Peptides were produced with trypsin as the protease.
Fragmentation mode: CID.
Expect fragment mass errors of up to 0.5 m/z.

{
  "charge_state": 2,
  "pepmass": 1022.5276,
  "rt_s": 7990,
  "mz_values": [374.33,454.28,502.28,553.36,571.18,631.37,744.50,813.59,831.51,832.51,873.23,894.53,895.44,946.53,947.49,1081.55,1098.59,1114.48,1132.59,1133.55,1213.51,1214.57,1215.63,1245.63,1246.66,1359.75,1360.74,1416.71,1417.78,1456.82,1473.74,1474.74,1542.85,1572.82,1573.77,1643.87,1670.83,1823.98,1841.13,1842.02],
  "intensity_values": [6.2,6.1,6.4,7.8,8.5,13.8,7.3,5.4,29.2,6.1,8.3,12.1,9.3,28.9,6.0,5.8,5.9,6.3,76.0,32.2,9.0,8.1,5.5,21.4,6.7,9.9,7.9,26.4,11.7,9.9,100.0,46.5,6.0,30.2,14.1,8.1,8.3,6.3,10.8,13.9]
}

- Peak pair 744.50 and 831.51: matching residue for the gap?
  Gap: 87.01 | Match: serine (S) | Residue mass: 87.03

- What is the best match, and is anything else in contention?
  LDATAVGGNIWDSLEQGLGK, 99%

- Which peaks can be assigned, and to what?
  374.33 is y4 | 502.28 is y5 | 631.37 is y6 | 744.50 is y7 | 831.51 is y8 | 946.53 is y9 | 1132.59 is y10 | 1245.63 is y11 | 1359.75 is y12 | 1416.71 is y13 | 1473.74 is y14 | 1572.82 is y15 | 1643.87 is y16 | 873.23 is y17^2+ | 571.18 is b6 | 1098.59 is b11 | 1213.51 is b12 | 1542.85 is b15 | 1670.83 is b16 | 1841.13 is b18 | 1114.48 is y10-H2O | 1456.82 is y14-NH3 | 454.28 is b5-H2O | 553.36 is b6-H2O | 894.53 is b10-H2O | 1081.55 is b11-NH3 | 1823.98 is b18-NH3 | 832.51 is y8 isotope | 947.49 is y9 isotope | 1133.55 is y10 isotope | 1214.57 is b12 isotope | 1246.66 is y11 isotope | 1360.74 is y12 isotope | 1417.78 is y13 isotope | 1474.74 is y14 isotope | 1573.77 is y15 isotope | 1842.02 is b18 isotope

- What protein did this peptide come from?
  Uncharacterized protein (B9G79_14770, A0A1Z3NBB9, Bdellovibrio bacteriovorus), residues 53 to 72.